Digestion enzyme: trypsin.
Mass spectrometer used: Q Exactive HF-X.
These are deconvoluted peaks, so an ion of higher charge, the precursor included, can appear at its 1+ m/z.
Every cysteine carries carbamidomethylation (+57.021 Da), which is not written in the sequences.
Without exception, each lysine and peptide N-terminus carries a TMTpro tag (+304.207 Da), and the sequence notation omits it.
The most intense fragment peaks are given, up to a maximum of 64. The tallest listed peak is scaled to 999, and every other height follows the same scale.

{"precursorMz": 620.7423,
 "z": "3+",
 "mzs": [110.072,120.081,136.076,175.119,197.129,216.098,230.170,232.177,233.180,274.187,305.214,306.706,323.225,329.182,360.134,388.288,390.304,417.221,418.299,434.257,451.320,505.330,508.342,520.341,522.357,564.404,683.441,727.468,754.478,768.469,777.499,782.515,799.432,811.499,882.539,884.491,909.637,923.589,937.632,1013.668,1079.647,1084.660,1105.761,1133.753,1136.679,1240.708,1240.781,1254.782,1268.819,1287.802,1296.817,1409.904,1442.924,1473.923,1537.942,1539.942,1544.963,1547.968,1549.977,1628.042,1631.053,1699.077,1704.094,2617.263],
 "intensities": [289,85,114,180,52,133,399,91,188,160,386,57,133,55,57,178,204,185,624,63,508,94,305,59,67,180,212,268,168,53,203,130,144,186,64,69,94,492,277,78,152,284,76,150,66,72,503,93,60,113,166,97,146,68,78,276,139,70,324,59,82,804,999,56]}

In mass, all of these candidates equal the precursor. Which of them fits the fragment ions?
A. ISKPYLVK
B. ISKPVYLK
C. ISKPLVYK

ISKPVYLK, option B. Matched b and y ions per candidate: 7 for A, 11 for B and 7 for C.

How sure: 0.99
Peak identities:
451.320	y1
564.404	y2
727.468	y3
923.589	y5
1442.924	y7
418.299	b1
505.330	b2
937.632	b3
1133.753	b5
1296.817	b6
1409.904	b7
390.304	a1
909.637	a3
1105.761	a5
1268.819	a6
136.076	Y immonium
305.214	whole tag